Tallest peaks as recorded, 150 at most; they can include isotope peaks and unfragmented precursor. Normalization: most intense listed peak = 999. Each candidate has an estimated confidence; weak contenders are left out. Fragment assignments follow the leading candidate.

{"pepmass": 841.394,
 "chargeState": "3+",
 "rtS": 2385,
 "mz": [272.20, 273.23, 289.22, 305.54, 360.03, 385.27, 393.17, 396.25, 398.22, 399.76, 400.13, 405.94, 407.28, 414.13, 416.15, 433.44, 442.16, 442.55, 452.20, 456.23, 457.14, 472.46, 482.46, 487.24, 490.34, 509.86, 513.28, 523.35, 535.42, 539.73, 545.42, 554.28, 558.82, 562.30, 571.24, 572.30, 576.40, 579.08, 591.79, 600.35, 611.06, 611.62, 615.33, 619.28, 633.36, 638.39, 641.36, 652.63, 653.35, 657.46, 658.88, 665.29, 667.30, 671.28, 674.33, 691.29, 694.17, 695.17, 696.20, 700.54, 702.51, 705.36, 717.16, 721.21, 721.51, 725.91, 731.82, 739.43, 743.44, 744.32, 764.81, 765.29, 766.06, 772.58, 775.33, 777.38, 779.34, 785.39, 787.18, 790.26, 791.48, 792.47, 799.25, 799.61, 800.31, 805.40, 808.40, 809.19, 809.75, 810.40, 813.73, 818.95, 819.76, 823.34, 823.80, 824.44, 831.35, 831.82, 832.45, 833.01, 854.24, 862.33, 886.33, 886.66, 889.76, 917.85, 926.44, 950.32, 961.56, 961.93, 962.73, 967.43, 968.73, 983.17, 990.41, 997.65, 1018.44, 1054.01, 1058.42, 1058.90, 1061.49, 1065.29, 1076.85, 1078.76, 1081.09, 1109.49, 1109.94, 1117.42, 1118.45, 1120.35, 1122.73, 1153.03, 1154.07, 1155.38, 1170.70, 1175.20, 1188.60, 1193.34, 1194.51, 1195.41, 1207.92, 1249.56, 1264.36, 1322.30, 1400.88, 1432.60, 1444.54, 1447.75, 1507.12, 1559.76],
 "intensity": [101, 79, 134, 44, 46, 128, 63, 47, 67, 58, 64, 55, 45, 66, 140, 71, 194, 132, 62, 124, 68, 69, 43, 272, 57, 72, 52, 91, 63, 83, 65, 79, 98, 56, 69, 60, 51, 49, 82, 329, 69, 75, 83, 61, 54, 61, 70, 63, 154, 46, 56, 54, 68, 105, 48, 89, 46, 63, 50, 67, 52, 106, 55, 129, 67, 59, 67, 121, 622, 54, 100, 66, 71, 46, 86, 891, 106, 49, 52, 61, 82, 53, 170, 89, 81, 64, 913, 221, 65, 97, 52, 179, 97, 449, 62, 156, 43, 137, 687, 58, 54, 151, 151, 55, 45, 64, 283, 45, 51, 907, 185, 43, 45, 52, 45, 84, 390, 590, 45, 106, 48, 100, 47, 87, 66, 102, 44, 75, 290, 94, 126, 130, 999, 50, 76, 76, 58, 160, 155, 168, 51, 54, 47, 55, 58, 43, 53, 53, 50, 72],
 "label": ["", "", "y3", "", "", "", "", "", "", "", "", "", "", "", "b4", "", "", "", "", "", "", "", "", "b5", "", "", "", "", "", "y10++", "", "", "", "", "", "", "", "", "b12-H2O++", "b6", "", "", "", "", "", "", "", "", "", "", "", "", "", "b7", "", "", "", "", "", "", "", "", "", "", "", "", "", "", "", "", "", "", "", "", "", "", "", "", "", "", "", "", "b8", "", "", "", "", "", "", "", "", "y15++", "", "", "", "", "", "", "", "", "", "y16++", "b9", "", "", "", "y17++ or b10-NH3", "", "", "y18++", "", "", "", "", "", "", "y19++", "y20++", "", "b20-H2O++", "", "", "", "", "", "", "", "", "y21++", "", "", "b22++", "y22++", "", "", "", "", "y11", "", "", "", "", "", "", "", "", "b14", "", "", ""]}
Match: SKAEALAQSGEQEDDRC(cam)ATSVAAK 0.99
Modifications: carbamidomethylation on C17
Elemental formula: C100H168N32O42S
Calculated monoisotopic mass: 2521.1715 Da
Intensity explained: 31%
Bond coverage: 12 of 23
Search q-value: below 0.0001
Observed mass: 2521.160 Da
Order not fixed by the main ion series: S1-K2, G10-E13, D15-V21, A23-K24

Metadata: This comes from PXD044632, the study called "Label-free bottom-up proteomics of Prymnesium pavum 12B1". The sample was taken from Prymnesium parvum. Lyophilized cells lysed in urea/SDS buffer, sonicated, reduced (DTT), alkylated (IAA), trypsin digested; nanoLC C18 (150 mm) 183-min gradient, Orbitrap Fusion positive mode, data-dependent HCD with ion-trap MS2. Conditions of this sample: strain: 12B1; material: lyophilized cell pellet; extract: tryptic peptides (urea/SDS lysate). The proteins had been digested by trypsin. Fragmentation: CID; instrument: Orbitrap Fusion. Expect fragment mass errors of up to 0.5 m/z.